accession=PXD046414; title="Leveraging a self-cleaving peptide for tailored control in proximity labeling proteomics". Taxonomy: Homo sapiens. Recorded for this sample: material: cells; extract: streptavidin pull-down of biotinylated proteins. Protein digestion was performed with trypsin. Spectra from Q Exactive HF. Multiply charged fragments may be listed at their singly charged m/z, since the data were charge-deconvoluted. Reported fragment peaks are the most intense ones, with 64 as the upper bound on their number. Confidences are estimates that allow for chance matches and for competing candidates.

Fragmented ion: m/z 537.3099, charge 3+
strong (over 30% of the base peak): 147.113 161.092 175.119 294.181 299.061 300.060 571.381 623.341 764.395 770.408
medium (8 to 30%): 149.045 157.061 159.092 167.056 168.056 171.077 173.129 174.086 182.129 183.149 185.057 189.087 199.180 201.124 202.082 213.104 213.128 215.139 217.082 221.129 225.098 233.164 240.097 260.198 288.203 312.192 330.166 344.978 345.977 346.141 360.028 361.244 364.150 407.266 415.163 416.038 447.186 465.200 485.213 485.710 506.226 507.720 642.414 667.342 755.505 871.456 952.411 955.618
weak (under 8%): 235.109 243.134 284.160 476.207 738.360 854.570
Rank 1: TSLESHTVLAPLTLK (0.99)
Intensity explained: 28% | Cleavages seen: 9 of 14 | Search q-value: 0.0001 | From protein: Zinc finger protein 292 (ZNF292, O60281) | Protein positions: 1708-1722 | Species: Homo sapiens
Peak labels: 147.113 y1 +K, 260.198 y2 +L, 361.244 y3 +T, 571.381 y5 +PL, 642.414 y6 +A, 755.505 y7 +L, 854.570 y8 +V, 955.618 y9 +T, 189.087 b2 +TS, 171.077 b2-H2O, 284.160 b3-H2O, 161.092 a2, 294.181 internal PLT-H2O, 312.192 internal PLT, 330.166 internal SLE